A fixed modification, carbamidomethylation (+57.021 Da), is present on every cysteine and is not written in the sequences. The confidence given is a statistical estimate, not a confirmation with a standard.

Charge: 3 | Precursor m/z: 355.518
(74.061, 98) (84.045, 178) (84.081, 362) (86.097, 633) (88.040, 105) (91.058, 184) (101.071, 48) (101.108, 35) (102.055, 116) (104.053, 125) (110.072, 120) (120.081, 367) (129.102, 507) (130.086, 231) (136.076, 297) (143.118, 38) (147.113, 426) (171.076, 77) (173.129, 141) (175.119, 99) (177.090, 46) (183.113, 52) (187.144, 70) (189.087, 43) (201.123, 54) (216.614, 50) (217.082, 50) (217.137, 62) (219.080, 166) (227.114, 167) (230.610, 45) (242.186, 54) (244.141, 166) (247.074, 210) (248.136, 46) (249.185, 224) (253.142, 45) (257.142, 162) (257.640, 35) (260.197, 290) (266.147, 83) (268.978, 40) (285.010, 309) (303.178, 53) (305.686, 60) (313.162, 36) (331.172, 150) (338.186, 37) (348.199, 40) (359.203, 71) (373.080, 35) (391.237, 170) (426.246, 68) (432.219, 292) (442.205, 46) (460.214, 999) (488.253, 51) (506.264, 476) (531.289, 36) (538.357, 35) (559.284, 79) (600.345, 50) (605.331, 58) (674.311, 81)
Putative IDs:
1. SRSEVDMLK (very high)
Theoretical neutral mass: 1063.5332 Da | Explained intensity: 68% | Cleavages seen: 7 of 8 | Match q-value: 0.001 | Measured neutral mass: 1063.532 Da | Residues the ladder does not order: S1-R2
Assigned peaks:
y1: 147.113
y1²⁺: 74.061
y2: 260.197
y3: 391.237
y4: 506.264
y5: 605.331
b2: 244.141
b3: 331.172
b4: 460.214
b4²⁺: 230.610
b5: 559.284
b6: 674.311
y1-H2O: 129.102
y1-NH3: 130.086
y2-H2O: 242.186
y4-H2O: 488.253
b2-NH3: 227.114
b3-H2O: 313.162
b4-H2O: 442.205
a3: 303.178
a4: 432.219
a5: 531.289
int SE-CO: 189.087
int SE: 217.082
int DM-CO: 219.080
int DM: 247.074
imm. E-H2O: 84.045
imm. K-NH3: 84.081
imm. L/I: 86.097
imm. D: 88.040
imm. K: 101.108
imm. E: 102.055
imm. M: 104.053

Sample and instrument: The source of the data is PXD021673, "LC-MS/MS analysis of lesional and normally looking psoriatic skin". Source species: Homo sapiens. Conditions of this sample: material: healthy skin; clinical group: healthy volunteer. The protein sample was treated with trypsin for digestion. MS2 spectra: HCD, acquired on Q Exactive.